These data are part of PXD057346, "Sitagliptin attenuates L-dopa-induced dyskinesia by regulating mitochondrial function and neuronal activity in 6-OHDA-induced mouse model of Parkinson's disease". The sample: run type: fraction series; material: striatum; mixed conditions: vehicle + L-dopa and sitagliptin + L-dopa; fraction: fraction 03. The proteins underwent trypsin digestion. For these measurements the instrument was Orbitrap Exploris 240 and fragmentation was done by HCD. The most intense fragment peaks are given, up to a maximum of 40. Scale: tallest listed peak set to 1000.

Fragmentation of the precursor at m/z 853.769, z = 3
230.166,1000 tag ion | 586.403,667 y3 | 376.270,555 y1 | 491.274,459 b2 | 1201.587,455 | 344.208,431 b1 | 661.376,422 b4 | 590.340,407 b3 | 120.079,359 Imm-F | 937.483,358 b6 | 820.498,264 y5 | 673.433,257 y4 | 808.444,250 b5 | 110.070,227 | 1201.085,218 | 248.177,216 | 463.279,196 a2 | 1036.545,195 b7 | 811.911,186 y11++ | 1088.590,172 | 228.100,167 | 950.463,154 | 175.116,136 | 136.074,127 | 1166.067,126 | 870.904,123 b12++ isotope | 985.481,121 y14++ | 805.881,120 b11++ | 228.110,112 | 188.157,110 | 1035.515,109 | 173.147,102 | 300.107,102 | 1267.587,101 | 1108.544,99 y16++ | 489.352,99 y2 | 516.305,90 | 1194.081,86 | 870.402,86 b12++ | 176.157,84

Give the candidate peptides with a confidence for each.
#1 [TMT6plex]-NFVAFEVC[Carbamidomethyl]REEEFSPLK[TMT6plex] [0.99]

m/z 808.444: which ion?
What appears at m/z 808.444 is b5, namely the first 5 residues (NFVAF), charge 1+.

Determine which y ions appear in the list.
y1, y2, y3, y4, y5, y11, y14 and y16.